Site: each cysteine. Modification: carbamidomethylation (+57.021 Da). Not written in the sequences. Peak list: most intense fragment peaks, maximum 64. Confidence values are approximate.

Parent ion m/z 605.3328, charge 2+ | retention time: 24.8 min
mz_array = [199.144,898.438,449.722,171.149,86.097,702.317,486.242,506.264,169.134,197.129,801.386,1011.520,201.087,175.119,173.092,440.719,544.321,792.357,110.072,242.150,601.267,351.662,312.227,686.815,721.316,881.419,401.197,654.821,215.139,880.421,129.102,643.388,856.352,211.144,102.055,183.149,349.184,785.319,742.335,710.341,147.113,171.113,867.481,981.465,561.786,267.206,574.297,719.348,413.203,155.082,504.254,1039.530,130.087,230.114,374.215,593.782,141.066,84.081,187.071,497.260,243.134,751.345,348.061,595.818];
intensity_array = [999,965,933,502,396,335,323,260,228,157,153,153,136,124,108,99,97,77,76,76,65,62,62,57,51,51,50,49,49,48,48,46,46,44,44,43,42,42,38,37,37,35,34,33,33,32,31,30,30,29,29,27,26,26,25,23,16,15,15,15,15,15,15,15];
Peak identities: y1 +R = 175.119, y3 +SS = 349.184, y4 +H = 486.242, y5 +D = 601.267, y6 +T = 702.317, y6^2 = 351.662, y7 +V = 801.386, y7^2 = 401.197, y8 +P = 898.438, y8^2 = 449.722, y9 +L = 1011.520, y9^2 = 506.264, b2 +VV = 199.144, b3 +L = 312.227, y8-H2O = 880.421, y8-NH3 = 881.419, y8-H2O^2 = 440.719, y9-H2O^2 = 497.260, a2 = 171.149, int(PV-CO) = 169.134, int(LP-CO) = 183.149, int(PV) = 197.129, int(LP) = 211.144, int(PVTD) = 413.203, imm. L/I = 86.097, imm. H = 110.072
Peptide call: VVLPVTDHSSR
Chance of being right: 0.99
PTMs: none | Elemental formula: C52H88N16O17 | Protein: Uncharacterized protein (FRAAL5090, Q0RFL2) | Protein positions: 157-167 | Measured neutral mass: 1208.651 Da
Probable co-eluting peptide: AEIEGEM[Oxidation]GDSHVGLQAR [z=3] - b2 = 201.087, y3 = 374.215, y5 = 544.321, y6 = 643.388, y8 = 867.481, y10 = 1039.530

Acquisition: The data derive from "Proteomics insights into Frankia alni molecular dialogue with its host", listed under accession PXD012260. The biological material was derived from Frankia alni ACN14a. Experimental condition: strain: ACN14a. Digested with trypsin. Instrument of acquisition: Q Exactive.